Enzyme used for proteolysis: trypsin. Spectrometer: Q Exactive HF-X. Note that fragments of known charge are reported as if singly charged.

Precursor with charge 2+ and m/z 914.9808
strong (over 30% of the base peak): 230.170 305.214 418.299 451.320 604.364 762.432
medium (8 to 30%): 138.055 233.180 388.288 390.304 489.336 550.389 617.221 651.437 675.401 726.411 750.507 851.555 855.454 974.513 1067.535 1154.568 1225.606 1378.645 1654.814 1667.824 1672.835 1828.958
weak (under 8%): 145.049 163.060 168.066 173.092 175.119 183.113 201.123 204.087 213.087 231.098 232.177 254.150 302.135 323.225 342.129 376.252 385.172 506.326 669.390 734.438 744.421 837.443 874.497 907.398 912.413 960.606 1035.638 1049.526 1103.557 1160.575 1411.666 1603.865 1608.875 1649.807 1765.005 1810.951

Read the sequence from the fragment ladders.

Converting the precursor at m/z 914.9808 (2+) to neutral mass gives 1827.947 Da.

y series from the C-terminal end, starting value H2O + H+ (19.018):
y1 451.320: +432.302 = K(+304.21)
y ion 669.390: +218.070 = possibly A + M(+15.99), or M + S
y ion 726.411: +57.021 = G
y ion 855.454: +129.043 = E
y ion 1067.535: +212.081 = possibly D + P
y ion 1154.568: +87.033 = S
y ion 1225.606: +71.038 = A
y ion 1411.666: +186.060 = possibly W, or A + D, or E + G
Taking the last y ion from MH+ leaves 417.29 = L/I with the terminal +304.21

In the b series, reading runs from the N-terminus and begins at a proton (1.007):
b1 418.299: +417.292 = L/I with the terminal +304.21
b2 489.336: +71.037 = A
b3 604.364: +115.028 = D
b4 675.401: +71.037 = A
b5 762.432: +87.031 = S
b7 974.513: +212.081 = possibly D + P
b8 1103.557: +129.044 = E
b9 1160.575: +57.018 = G
b ion 1378.645: +218.070 = possibly A + M(+15.99), or M + S
Remaining mass between the last b ion and MH+ - H2O: 432.30 = K(+304.21)

Result: [+304.2071]-LADAS[gap 212.081]EG[gap 218.070]K[+304.2071], incomplete where a mass is shown. Leu and Ile weigh the same, so both are written L.

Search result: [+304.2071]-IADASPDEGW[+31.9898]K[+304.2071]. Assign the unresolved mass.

PD weighs 212.080, for the gap of 212.081.
W[+31.9898] weighs 218.069, for the gap of 218.070.
Total: 1827.950 Da calculated, 1827.947 Da from the precursor.

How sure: 90%
Peak annotations: 451.320 (y1); 669.390 (y2); 726.411 (y3); 855.454 (y4); 1067.535 (y6); 1154.568 (y7); 1225.606 (y8); 1411.666 (y10); 418.299 (b1); 489.336 (b2); 604.364 (b3); 675.401 (b4); 762.432 (b5); 974.513 (b7); 1103.557 (b8); 1160.575 (b9); 1378.645 (b10); 837.443 (y4-18); 1049.526 (y6-18); 744.421 (b5-18); 390.304 (a1); 734.438 (a5); 1828.958 (p); 213.087 (internal PD); 342.129 (internal PDE); 617.221 (internal PDEGW[+31.9898]); 305.214 (cleaved tag)